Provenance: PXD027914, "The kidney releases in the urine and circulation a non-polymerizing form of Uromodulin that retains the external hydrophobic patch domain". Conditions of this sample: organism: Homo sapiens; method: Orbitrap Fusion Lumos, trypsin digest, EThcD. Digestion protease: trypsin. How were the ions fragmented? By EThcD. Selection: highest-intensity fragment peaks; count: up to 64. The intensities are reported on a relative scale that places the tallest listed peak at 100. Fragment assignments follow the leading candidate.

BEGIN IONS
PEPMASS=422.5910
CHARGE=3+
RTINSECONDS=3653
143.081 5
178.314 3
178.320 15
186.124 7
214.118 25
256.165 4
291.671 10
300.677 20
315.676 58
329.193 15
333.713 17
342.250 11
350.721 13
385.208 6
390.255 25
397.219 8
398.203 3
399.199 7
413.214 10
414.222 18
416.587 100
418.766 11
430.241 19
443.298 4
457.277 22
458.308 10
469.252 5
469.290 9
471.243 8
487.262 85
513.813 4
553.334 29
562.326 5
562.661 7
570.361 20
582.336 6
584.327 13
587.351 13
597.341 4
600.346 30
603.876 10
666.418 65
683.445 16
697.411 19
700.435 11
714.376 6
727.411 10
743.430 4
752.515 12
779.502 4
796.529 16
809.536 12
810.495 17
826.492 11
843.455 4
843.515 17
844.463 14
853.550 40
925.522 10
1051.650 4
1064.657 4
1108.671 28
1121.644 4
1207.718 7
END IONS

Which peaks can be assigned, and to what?
y6-H2O^2 = 291.671; y6^2 = 300.677; y3 = 329.193; b6^2 = 333.713; c3 = 342.250; b7^2 = 390.255; y4-NH3 = 413.214; z4 = 414.222; precursor-H2O^3 = 416.587; b8^2 = 418.766; y4 = 430.241; c4 = 457.277; y5-H2O = 469.252; b9^2 = 469.290; z5 = 471.243; y5 = 487.262; b5 = 553.334; c5 = 570.361; y6-H2O = 582.336; z6 = 584.327; y6 = 600.346; b6 = 666.418; c6 = 683.445; z7 = 697.411; b7 = 779.502; c7 = 796.529; z8 = 810.495; c8 = 853.550; z9 = 925.522; c10 = 1051.650; c11 = 1108.671; z11 = 1121.644

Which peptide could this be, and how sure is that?
KVPDILIGTPGR
Probability: 0.99

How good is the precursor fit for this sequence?
Calculated m/z: 422.5907; error: +0.7 ppm.

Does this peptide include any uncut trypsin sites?
Number missed: 1, directly after K1.